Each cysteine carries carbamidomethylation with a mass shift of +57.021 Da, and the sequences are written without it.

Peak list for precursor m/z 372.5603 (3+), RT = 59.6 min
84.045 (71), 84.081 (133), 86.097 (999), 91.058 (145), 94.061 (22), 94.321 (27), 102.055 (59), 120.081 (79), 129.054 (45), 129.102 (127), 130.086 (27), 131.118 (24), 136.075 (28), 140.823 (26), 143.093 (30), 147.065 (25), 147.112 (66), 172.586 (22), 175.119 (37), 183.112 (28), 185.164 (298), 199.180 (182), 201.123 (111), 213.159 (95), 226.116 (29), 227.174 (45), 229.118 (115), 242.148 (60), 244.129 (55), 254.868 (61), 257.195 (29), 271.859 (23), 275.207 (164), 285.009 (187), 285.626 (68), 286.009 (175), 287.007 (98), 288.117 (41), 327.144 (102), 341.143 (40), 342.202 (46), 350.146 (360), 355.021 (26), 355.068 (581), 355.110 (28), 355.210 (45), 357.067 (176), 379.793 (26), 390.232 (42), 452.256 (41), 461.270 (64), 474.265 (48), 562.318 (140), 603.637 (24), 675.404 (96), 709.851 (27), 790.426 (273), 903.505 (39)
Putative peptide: VLIDLTADKK
Assignment confidence: very high
Elemental formula: C50H90N12O16
Mass error: -0.6 ppm
Explained intensity: 45%
Backbone bonds with an ion: 8 of 9
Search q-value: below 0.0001
Protein: Cell division protein FtsX (BATR1942_15515, A0ABN3ZID1)
Location: 62-71
Fragment assignments: 84.081 [imm K-NH3], 86.097 [imm L/I], 129.102 [y1-H2O], 130.086 [y1-NH3], 147.112 [y1], 185.164 [a2], 213.159 [b2], 257.195 [y2-H2O], 275.207 [y2], 288.117 [internal-TAD], 342.202 [internal-LID], 390.232 [y3], 452.256 [y8++], 461.270 [y4], 562.318 [y5], 675.404 [y6], 790.426 [y7], 903.505 [y8]

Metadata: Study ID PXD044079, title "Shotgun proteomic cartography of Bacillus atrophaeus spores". The sample under study is from Bacillus atrophaeus ATCC 9372. Recorded for this sample: strain: ATCC 9372; material: spores; extract: SDS-PAGE single band, trypsin digest. Protease used: trypsin. Instrument for these spectra: Q Exactive HF.